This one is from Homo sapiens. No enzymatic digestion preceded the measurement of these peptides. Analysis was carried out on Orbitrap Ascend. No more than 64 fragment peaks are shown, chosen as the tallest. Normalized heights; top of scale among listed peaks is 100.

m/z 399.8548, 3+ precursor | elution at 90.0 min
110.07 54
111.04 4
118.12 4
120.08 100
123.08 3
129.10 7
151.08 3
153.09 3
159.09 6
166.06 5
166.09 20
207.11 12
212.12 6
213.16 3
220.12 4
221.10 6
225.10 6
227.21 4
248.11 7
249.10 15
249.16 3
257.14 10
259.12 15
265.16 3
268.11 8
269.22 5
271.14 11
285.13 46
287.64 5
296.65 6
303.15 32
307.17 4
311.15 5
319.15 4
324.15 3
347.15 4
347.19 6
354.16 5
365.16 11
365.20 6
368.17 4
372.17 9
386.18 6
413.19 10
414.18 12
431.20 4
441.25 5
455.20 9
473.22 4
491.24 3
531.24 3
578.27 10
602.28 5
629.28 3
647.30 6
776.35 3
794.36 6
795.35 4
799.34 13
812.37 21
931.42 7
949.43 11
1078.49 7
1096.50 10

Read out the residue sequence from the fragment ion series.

The precursor ion (m/z 399.8548, charge 3+) has a neutral mass of 1196.543 Da.

From a start of water plus a proton (19.018), the y ions read from the C-terminal end:
y1 166.09: +147.07 = F
y2 303.15: +137.06 = H
y3 431.20: +128.05 = Q
y4 578.27: +147.07 = F
y6 812.37: +234.10 = a gap that may be A + Y, or F + S, or H + P (this step gives no order)
y7 949.43: +137.06 = H
y8 1096.50: +147.07 = F
Remainder from the last y ion to MH+: 101.05 = T

b series, N-terminal end first, starting from the mass of a proton (1.007):
b? 386.18: +385.17 = an unresolved gap
b? 473.22: +87.04 = S

b 473.22 plus y 578.27 differs from the neutral mass plus two protons by 147.07 = F

The matching sequence is TFHSFFQHF, which has a calculated mass of 1196.540 Da.

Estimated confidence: 99%
Peak labels:
120.08	Imm-F
110.07	Imm-H
285.13	y2-H2O
303.15	y2
812.37	y6
166.09	y1
414.18	y3-NH3
949.43	y7
578.27	y4
413.19	y3-H2O
1096.50	y8
372.17	internal-FHS
455.20	b4-H2O
1078.49	y8-H2O
931.42	y7-H2O
794.36	y6-H2O
225.10	internal-HS
386.18	b3
354.16	internal-FHS-H2O
602.28	b5-H2O
368.17	b3-H2O
473.22	b4
795.35	y6-NH3
431.20	y3